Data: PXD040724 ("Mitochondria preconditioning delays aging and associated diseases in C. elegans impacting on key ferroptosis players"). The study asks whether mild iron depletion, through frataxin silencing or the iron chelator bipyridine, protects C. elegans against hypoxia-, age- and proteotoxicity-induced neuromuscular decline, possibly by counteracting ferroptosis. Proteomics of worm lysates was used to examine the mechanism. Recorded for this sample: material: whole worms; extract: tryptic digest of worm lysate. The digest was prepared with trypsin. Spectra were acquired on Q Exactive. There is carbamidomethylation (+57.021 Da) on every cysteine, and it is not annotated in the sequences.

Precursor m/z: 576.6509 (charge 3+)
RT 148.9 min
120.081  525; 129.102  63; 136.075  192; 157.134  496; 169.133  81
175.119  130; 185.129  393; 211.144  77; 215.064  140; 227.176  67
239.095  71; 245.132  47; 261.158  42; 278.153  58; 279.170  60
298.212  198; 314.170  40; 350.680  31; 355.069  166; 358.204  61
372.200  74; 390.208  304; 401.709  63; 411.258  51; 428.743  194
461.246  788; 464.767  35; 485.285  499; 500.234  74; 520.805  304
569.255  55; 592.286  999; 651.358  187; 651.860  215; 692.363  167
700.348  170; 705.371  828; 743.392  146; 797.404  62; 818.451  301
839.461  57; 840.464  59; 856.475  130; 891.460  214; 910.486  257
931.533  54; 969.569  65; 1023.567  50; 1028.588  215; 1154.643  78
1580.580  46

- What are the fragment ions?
  a2 (157.134), y1 (175.119), b2 (185.129), internal PL (211.144), internal LI (227.176), internal IM (245.132), b3 (314.170), y3-H2O (372.200), y3 (390.208), internal LSPL (411.258), y4 (461.246), b5 (500.234), y5 (592.286), b7 (700.348), y6 (705.371), b8 (797.404), y7 (818.451), b9 (910.486), y8 (931.533), b10 (1023.567), y9 (1028.588)

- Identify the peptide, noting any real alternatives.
  AIEGELSPLIIMATNR
Probability correct: 99%
Alternatives: n/a

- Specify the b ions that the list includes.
  b2, b3, b5, b7, b8, b9 and b10.